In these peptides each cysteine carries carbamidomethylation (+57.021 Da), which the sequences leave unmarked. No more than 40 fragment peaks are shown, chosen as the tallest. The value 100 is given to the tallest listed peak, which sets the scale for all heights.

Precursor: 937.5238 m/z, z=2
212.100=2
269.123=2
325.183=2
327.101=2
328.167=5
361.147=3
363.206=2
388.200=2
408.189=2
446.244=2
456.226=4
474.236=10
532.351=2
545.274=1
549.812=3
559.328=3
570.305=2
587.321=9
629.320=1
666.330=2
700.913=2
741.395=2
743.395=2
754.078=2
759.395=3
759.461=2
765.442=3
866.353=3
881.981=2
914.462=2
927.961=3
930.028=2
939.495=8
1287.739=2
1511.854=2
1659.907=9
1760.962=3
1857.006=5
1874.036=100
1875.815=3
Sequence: LTMQITALNENLGTVKK (prob. 90%)
Chemical formula: C81H144N22O26S
Intensity explained: 75%
Bond coverage: 7 of 16
From protein: Early endosome antigen 1 (EEA1, Q15075)
Residues: 1239-1255
Measured neutral mass: 1873.033 Da
Assignments: b3-H2O+ (328.167) | a4+ (446.244) | b4-H2O+ (456.226) | b4+ (474.236) | y5+ (532.351) | y10-NH3++ (549.812) | a5+ (559.328) | b5-NH3+ (570.305) | b5+ (587.321) | y13++ (700.913) | b7-H2O+ (741.395) | b7+ (759.395) | y7+ (759.461) | y12+ (1287.739) | y14-NH3+ (1511.854) | y15+ (1659.907) | y16+ (1760.962) | prec+ (1874.036)

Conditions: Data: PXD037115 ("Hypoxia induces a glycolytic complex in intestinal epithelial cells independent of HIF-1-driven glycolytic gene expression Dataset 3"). Taxonomy: Homo sapiens. Sample conditions: strain: Caco-2; material: cells. Cleavage enzyme: trypsin. These spectra were measured on Q Exactive. Fragment m/z values are singly charged equivalents where a charge could be assigned, and as recorded otherwise.